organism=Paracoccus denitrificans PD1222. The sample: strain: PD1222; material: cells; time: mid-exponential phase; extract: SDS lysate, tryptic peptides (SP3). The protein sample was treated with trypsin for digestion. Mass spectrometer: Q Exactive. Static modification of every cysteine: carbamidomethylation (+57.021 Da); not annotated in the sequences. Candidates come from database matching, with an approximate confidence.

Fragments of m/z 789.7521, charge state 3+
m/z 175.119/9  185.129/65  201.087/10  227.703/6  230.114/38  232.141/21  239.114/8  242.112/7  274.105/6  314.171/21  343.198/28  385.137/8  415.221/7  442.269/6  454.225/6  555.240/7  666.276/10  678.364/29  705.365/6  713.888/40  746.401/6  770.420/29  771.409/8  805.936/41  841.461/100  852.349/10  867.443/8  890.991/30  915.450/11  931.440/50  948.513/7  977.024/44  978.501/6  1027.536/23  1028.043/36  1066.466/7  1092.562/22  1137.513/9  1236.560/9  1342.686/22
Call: LAETGDVAALAPHPRPEAPLEGR (99%)
Chemical formula: C103H167N31O33
Intensity explained: 66%
From protein: 3-hydroxyisobutyryl-CoA hydrolase (Pden_4481, A1BAK1)
Organism: Paracoccus denitrificans
What each peak is: {"175.119": "y1+", "185.129": "b2+", "201.087": "int(AE)", "232.141": "y2+", "274.105": "int(TGD)", "314.171": "b3+", "415.221": "b4+", "454.225": "b5-H2O+", "678.364": "y12++", "705.365": "y13-NH3++", "713.888": "y13++", "770.420": "y14++", "771.409": "y7+", "805.936": "y15++", "841.461": "y16++", "890.991": "y17++", "948.513": "y18++", "977.024": "y19++", "1027.536": "y20++", "1028.043": "y20++ M+1"}